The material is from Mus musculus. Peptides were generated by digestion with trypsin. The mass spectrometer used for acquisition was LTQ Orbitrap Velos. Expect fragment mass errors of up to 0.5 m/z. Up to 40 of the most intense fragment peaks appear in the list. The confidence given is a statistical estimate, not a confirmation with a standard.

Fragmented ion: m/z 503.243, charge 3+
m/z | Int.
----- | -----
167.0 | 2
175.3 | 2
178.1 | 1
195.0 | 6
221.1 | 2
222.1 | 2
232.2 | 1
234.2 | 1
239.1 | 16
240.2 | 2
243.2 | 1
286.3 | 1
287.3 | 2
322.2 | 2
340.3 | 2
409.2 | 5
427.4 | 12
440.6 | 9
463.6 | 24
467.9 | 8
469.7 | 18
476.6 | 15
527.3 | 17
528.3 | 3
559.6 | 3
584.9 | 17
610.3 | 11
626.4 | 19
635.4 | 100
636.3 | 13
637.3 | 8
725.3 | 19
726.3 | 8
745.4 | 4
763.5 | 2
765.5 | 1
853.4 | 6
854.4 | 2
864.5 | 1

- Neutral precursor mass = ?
  Mass (neutral) 1506.707 Da, computed as (m/z − 1.00728) × 3.

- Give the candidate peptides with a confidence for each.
  1. THTDSIKDNSSFR (99%)

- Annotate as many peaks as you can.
  221.1  b2-H2O
239.1  b2
340.3  b3
409.2  y3
427.4  y7^2
440.6  b8-H2O^2
469.7  y12^3
527.3  y9^2
584.9  y10^2 or b11-H2O^2
610.3  y5
626.4  y11-H2O^2
635.4  y11^2
725.3  y6
726.3  y6+i
853.4  y7
854.4  y7+i

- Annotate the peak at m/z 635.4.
  m/z: 635.4 | Ion: y11^2 | Description: the last 11 residues (TDSIKDNSSFR), charge 2+

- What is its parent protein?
  Eukaryotic translation initiation factor 4E type 2 (Eif4e2, Q9D334), residues 216 to 228.

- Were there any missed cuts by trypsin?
  1; cleavage was missed after K7.